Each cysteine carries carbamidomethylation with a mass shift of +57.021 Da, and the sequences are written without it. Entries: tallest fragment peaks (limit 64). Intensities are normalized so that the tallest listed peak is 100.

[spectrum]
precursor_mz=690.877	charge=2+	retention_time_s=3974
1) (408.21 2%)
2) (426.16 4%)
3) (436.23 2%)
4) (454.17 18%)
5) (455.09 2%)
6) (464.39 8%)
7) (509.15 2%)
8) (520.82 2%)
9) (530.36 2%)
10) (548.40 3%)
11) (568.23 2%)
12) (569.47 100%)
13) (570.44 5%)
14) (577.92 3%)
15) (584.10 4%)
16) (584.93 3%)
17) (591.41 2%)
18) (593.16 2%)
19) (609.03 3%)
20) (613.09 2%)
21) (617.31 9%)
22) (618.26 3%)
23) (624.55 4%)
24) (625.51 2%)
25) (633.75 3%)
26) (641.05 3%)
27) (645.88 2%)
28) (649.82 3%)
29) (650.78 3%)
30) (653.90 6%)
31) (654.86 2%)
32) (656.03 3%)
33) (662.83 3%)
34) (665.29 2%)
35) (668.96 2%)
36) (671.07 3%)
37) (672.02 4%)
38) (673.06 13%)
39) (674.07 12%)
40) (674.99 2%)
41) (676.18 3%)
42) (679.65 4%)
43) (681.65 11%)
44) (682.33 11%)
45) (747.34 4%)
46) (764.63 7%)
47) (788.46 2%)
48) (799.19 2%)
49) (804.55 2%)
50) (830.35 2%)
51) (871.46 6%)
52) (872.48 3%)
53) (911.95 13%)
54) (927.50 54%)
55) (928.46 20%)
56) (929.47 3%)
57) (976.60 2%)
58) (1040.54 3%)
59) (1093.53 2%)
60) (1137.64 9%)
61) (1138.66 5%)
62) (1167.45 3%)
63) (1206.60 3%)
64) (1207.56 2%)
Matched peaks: 530.36 = y4, 617.31 = y5 +S, 927.50 = y8 +PNV, 1040.54 = y9 +L, 520.82 = y9^2, 1137.64 = y10 +P, 569.47 = y10^2, 454.17 = b5, 665.29 = b7 +PN, 1093.53 = b11, 1206.60 = b12 +I, 436.23 = b5-H2O, 747.34 = b8-NH3, 426.16 = a5, 681.65 = precursor-H2O^2, 455.09 = b5 M+1, 618.26 = y5 M+1, 928.46 = y8 M+1, 1138.66 = y10 M+1, 1207.56 = b12 M+1
Candidates, best first:
- GGEPLPNVSELIR | toss-up, 50%
- GGEPLPNVSELLR | toss-up, 50%

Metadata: enzyme=trypsin. Acquired with CID fragmentation. Fragments were measured at unit resolution, so match them within 0.5 m/z.